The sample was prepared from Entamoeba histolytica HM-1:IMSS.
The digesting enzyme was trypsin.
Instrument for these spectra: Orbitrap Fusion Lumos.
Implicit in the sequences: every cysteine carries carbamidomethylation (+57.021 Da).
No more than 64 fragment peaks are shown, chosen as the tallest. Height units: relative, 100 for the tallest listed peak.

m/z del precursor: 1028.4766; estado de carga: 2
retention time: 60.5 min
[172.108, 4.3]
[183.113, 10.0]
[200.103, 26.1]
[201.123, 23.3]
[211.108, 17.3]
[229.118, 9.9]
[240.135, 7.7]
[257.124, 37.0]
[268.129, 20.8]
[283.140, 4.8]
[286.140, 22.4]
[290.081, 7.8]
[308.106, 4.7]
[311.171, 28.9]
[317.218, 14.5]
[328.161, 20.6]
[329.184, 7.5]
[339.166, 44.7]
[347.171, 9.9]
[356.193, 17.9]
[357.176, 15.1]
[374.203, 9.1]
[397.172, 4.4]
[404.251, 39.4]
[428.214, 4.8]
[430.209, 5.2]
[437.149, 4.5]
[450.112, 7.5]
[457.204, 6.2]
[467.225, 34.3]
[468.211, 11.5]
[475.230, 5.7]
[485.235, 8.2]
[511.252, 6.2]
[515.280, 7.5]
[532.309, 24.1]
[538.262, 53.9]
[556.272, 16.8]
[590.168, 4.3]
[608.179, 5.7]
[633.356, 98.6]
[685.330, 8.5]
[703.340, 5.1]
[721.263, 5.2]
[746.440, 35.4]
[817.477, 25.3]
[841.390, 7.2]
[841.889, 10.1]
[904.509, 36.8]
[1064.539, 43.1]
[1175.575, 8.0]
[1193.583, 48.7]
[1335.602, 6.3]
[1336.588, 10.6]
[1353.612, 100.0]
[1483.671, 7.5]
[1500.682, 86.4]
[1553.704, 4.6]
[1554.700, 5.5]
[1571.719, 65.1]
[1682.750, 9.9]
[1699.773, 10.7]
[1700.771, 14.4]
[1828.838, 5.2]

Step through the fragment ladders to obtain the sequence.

The 2+ precursor at m/z 1028.4766 corresponds to a neutral mass of 2054.939 Da.

y fragments, read from the C-terminus, starting with one water and one proton (19.018):
y ion 317.218: +298.200 = a gap, left open
y ion 404.251: +87.033 = S
y ion 532.309: +128.058 = Q
y ion 633.356: +101.047 = T
y ion 746.440: +113.084 = L/I
y ion 817.477: +71.037 = A
y ion 904.509: +87.032 = S
y ion 1064.539: +160.030 = C(+57.02)
y ion 1193.583: +129.044 = E
y ion 1353.612: +160.029 = C(+57.02)
y ion 1500.682: +147.070 = F
y ion 1571.719: +71.037 = A
y ion 1699.773: +128.054 = Q
Delta (MH+ - last y): 356.17 = a gap, left open

b ions, from the N-terminus, starting at a proton (1.007):
b2 229.118: +228.111 = possibly D + L/I, or E + V, or M + P
b3 286.140: +57.022 = G
b4 357.176: +71.036 = A
b5 485.235: +128.059 = Q
b6 556.272: +71.037 = A
b7 703.340: +147.068 = F

Putting the steps together: [gap 228.111]GAQAFCECSALTQS[gap 298.200]. This is not a full sequence. Mass does not tell L from I, so L stands for either.

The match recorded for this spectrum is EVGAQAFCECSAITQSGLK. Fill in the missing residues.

228.111 = EV (calculated 228.111)
298.200 = GLK (calculated 298.200)
The peptide's calculated mass is 2054.940 Da.

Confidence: 99%
Ion assignments: {"y(12)": 1353.612, "y(6)": 633.356, "y(13)": 1500.682, "y(14)": 1571.719, "b(6)-18": 538.262, "y(11)": 1193.583, "b(4)-18": 339.166, "y(10)": 1064.539, "y(4)": 404.251, "GAQ internal": 257.124, "y(9)": 904.509, "y(7)": 746.440, "b(5)-18": 467.225, "AQ internal": 200.103, "y(8)": 817.477, "y(5)": 532.309, "a(2)": 201.123, "b(3)": 286.140, "b(3)-18": 268.129, "GAQA internal": 328.161, "VGAQ internal": 356.193, "b(2)-18": 211.108, "b(6)": 556.272, "b(4)": 357.176, "y(3)": 317.218, "y(15) isotope": 1700.771, "b(5)-17": 468.211, "y(15)": 1699.773, "y(12)-17": 1336.588, "y(15)-18^2 isotope": 841.889, "b(2)": 229.118, "QAF internal": 347.171, "y(15)-17": 1682.750, "b(7)-18": 685.330, "b(5)": 485.235, "y(11)-18": 1175.575, "CE internal": 290.081, "a(4)": 329.184, "CEC internal": 450.112, "y(5)-17": 515.280, "y(15)-18^2": 841.390, "y(12)-18": 1335.602, "y(14)-17": 1554.700, "b(7)": 703.340, "FC internal": 308.106, "y(14)-18": 1553.704, "FCE internal": 437.149, "AQ-28 internal": 172.108}